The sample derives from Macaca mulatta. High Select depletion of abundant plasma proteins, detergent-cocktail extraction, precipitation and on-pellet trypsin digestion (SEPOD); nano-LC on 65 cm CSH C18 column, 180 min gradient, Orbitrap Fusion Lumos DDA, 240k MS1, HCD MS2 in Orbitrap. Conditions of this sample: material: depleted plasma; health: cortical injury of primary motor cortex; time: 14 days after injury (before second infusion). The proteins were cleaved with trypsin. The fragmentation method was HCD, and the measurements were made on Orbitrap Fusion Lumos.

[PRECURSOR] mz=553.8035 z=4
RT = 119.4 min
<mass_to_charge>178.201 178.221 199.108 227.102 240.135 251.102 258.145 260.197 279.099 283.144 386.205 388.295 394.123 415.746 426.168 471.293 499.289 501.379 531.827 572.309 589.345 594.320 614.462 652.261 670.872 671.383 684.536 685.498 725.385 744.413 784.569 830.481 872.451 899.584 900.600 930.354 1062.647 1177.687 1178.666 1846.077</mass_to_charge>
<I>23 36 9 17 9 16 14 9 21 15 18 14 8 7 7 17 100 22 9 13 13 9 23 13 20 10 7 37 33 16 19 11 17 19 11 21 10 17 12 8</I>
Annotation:
260.197 y2 +LK
388.295 y3 +K
501.379 y4 +I
614.462 y5 +L
685.498 y6 +A
784.569 y7 +V
899.584 y8 +D
1062.647 y9 +Y
531.827 y9 2+
1177.687 y10 +D
589.345 y10 2+
670.872 y11 2+ +Y
744.413 y12 2+ +F
258.145 b2 +KE
386.205 b4 +AG
499.289 b5 +I
725.385 b7 +PE
872.451 b8 +F
240.135 b2-H2O
471.293 a5
199.108 int PE-CO
227.102 int PE
251.102 int YD-CO
279.099 int YD
394.123 int DYD
426.168 int FYD
652.261 int PEFYD
Possible peptides:
1. KEAGIPEFYDYDVALIKLK, 99%
Modified residues: none; Theoretical neutral mass: 2211.1827 Da; Error: +1.0 ppm; Backbone bonds with an ion: 14 of 18; Observed mass: 2211.185 Da; Order not shown by the fragments: K1-E2, A3-G4, P6-E7, L18-K19